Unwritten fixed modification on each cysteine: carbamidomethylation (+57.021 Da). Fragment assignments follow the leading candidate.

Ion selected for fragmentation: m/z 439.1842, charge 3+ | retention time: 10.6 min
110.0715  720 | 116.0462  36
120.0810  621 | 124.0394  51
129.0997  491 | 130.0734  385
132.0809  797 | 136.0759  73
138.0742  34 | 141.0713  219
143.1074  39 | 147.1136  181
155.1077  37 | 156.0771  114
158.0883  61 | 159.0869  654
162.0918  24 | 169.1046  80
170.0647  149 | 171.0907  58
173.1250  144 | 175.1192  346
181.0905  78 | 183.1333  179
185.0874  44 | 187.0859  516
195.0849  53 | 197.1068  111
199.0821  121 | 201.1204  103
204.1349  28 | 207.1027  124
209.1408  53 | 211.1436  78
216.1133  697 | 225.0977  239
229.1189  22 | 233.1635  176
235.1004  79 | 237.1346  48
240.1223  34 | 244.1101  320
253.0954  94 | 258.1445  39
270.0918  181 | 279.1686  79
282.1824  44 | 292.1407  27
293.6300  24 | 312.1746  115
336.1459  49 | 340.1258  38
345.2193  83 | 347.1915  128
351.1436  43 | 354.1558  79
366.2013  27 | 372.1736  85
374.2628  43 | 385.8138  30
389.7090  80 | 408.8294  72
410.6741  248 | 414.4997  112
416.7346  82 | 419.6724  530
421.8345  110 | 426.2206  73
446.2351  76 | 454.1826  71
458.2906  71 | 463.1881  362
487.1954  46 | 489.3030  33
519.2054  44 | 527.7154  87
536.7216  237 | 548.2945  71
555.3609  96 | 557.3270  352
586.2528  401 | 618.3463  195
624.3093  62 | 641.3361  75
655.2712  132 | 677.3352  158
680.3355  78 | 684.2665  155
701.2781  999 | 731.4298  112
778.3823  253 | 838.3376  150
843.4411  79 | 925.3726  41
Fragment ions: 175.1192 = y1 +R | 312.1746 = y2 +H | 426.2206 = y3 +N | 586.2528 = y4 +C | 293.6300 = y4^2 | 701.2781 = y5 +N(deam) | 351.1436 = y5^2 | 838.3376 = y6 +H | 419.6724 = y6^2 | 925.3726 = y7 +S | 463.1881 = y7^2 | 536.7216 = y8^2 +F | 244.1101 = b2 +GW | 454.1826 = y7-H2O^2 | 527.7154 = y8-H2O^2 | 216.1133 = a2 | 340.1258 = internal SHN(deam) | 487.1954 = internal FSHN(deam) | 110.0715 = immonium H | 120.0810 = immonium F
Best hit: GWFSHN(deam)CNHR
Chance of being right: 99%
Next best: none in contention
Monoisotopic mass: 1314.5312 Da; Share of listed intensity explained: 39%; Bond coverage: 8 of 9; Protein's organism: Homo sapiens; Neutral mass: 1314.531 Da; Stretches of unproven order: G1-W2

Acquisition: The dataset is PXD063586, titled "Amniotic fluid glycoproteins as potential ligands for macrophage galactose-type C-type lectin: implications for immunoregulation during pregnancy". The biological source of the sample is Homo sapiens. The sample: material: amniotic fluid. For digestion, trypsin was used. Instrument | Orbitrap Exploris 480.